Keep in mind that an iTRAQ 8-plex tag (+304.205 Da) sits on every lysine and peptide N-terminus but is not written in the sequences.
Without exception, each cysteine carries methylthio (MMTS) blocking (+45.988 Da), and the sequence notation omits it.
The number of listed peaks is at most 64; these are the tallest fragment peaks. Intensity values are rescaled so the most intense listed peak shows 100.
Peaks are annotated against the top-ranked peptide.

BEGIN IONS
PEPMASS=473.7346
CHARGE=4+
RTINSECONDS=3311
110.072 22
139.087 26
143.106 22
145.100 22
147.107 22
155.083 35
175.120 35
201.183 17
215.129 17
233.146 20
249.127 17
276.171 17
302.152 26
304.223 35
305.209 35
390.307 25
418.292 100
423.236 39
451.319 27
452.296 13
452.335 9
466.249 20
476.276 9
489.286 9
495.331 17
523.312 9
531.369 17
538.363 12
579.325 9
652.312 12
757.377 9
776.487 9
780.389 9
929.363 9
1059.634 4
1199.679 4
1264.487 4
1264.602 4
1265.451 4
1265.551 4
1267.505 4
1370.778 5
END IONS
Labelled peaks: b1 at 418.292 | y3 at 423.236 | y1 at 175.120 | internal PGF at 302.152 | a1 at 390.307 | y2 at 276.171 | y6 at 652.312 | y8 at 929.363 | y11 at 1264.487
Candidate: IIPGFMCQGGDFTR, firm, 99%
Modified residues: only the fixed ones | Formula: C76[13C]7H130N21[15N]O22S3 | Precursor error: -0.2 ppm | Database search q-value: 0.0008 | Observed mass: 1890.909 Da | Residues whose order the peaks leave open: I2-P3, G4-M6, C7-Q8, G9-D11

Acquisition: The sample was sourced from Homo sapiens. Conditions of this sample: strain: Calu-3; material: cells. Enzymatic digestion was performed using trypsin. Spectra were acquired on TripleTOF 5600.